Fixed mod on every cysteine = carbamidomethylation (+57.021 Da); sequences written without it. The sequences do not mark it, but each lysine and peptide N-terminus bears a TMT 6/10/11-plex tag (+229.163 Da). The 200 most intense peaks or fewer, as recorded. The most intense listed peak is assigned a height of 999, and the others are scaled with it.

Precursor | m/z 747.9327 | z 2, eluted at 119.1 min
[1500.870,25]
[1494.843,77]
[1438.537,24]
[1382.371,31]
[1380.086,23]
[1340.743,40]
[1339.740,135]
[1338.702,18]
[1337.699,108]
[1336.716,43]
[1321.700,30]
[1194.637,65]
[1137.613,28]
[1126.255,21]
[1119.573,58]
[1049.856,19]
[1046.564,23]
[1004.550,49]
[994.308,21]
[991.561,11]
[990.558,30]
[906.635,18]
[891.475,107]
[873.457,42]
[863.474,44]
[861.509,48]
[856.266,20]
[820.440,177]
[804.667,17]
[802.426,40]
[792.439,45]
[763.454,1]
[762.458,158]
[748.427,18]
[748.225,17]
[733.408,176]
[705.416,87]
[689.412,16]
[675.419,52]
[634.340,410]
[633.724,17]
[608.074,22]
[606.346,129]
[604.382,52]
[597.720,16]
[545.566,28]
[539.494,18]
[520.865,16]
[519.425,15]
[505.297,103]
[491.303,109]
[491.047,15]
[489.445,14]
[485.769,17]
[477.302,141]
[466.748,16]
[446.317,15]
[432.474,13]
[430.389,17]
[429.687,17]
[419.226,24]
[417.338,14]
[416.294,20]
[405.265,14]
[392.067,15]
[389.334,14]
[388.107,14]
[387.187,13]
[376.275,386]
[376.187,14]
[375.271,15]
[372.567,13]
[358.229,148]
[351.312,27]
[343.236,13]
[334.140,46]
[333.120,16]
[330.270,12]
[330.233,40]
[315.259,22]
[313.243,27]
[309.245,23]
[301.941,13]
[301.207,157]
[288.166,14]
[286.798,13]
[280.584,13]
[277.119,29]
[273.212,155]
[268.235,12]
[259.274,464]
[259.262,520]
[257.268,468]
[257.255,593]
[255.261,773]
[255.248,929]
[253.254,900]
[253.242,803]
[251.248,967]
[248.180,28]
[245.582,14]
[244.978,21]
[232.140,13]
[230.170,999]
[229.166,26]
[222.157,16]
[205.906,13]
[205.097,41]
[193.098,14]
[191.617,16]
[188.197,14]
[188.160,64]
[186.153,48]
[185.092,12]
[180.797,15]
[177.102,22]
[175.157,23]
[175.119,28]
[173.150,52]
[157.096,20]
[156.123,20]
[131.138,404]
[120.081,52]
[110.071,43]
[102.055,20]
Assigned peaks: 230.17 (cleaved tag); 634.34 (b4); 131.14 (reporter ion); 376.28 (y1); 820.44 (b6); 733.41 (b5); 762.46 (y5); 301.21 (b1); 273.21 (a1); 358.23 (b2); 477.30 (a3); 606.35 (a4); 491.30 (y2); 891.48 (b7); 505.30 (b3); 705.42 (a5); 1194.64 (y9); 1119.57 (b9); 604.38 (y3); 675.42 (y4); 120.08 (imm(F)); 1004.55 (b8); 861.51 (y6); 334.14 (internal GFE); 792.44 (a6); 873.46 (b7-H2O); 330.23 (a2); 802.43 (b6-H2O); 990.56 (y7); 1137.61 (y8); 102.06 (imm(E)); 376.19 (internal FEV); 387.19 (internal EVSA); 991.56 (y7 M+1)
First choice: AGFEVSALDK, 99%
Mods: only the fixed ones
Chemical formula: C62[13C]8H113N13[15N]2O20
Calculated monoisotopic mass: 1493.8495 Da
Error: +0.9 ppm
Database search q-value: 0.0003
Source protein: protein-tyrosine-phosphatase (MGAL_10B063525, A0A8B6HSU3)
Observed mass: 1493.851 Da
Order taken from the database: none

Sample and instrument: Sample source (organism): Mytilus galloprovincialis. The sample: material: oocytes; multiplexed conditions: seawater control, DMSO 1.5 M, ethylene glycol 1.5 M, each cryoprotectant with flash freezing or monitored slow freezing; fraction: 4. Cleaved with trypsin. Mass spectrometer used: LTQ Orbitrap Elite.